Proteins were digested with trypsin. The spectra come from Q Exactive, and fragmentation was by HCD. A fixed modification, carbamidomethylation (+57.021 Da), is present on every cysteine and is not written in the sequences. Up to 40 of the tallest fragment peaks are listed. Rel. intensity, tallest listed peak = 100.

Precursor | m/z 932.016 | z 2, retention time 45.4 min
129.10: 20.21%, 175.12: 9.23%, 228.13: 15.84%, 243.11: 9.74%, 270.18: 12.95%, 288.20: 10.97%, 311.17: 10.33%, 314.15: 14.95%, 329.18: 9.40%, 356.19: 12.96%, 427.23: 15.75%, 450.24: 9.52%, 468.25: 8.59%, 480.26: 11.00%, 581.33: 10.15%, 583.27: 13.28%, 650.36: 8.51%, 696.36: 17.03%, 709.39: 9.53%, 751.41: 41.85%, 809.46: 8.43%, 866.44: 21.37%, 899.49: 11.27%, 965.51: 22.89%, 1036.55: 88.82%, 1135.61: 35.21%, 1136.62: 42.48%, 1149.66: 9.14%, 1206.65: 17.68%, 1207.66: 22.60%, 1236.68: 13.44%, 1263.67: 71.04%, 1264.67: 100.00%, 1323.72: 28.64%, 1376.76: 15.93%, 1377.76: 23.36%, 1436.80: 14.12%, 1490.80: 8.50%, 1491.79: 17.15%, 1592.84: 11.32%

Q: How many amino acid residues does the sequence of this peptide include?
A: 18 amino acid residues.

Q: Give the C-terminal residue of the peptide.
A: Lysine (K)

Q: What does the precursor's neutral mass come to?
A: The expression (m/z − 1.00728) × 2 evaluates to 1862.017 Da.

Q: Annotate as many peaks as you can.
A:
129.10 → y1-H2O
228.13 → b2
314.15 → internal NQA
329.18 → internal SIGA
356.19 → b3
427.23 → b4
583.27 → y5
696.36 → y6
1149.66 → y11
1236.68 → y12
1323.72 → y13
1436.80 → y14
1490.80 → y15-NH3

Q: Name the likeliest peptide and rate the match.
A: INQALSSIGALVLSDYAK
Probability correct: 98%
Could also be: n/a

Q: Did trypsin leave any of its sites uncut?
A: No.